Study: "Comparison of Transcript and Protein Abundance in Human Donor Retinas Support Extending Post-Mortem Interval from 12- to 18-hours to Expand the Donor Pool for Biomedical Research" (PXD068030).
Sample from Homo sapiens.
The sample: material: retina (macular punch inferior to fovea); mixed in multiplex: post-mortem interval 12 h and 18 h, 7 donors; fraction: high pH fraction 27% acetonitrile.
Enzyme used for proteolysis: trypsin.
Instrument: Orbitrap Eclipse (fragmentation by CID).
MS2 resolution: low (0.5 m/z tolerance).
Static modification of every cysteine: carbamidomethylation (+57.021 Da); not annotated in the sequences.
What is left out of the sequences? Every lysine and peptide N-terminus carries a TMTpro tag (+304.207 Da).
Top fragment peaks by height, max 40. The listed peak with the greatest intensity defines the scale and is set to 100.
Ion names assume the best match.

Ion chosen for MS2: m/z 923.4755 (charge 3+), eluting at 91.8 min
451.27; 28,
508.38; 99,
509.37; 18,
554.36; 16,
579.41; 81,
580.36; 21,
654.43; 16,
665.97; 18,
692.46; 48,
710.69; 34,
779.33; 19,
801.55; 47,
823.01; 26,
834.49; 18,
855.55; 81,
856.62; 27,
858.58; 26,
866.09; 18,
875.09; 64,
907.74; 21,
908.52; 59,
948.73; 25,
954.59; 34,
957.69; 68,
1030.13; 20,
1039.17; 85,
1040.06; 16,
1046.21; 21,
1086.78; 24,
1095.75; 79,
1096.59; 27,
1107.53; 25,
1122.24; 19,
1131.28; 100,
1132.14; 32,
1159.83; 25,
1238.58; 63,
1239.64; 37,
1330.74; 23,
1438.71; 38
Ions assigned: 451.27: y1 | 508.38: y2 | 509.37: y2 isotope | 554.36: b8++ | 579.41: y3 | 580.36: y3 isotope | 654.43: b10-H2O++ | 665.97: y10++ | 692.46: y4 | 834.49: b14++ | 855.55: y5 | 856.62: y5 isotope | 907.74: b15++ | 948.73: b16-H2O++ | 954.59: y6 | 957.69: b16++ | 1030.13: b17-H2O++ | 1039.17: b17++ | 1086.78: b18-H2O++ | 1095.75: b18++ | 1107.53: b8 | 1122.24: b19-H2O++ | 1131.28: b19++ | 1159.83: b20++ | 1238.58: b9 | 1239.64: b9 isotope | 1330.74: y10 | 1438.71: b11
Potential peptides: {"IMN(+0.98)GEADAMSLDGGFVYIAGK": 0.80}
Precursor neutral mass: 2767.405 Da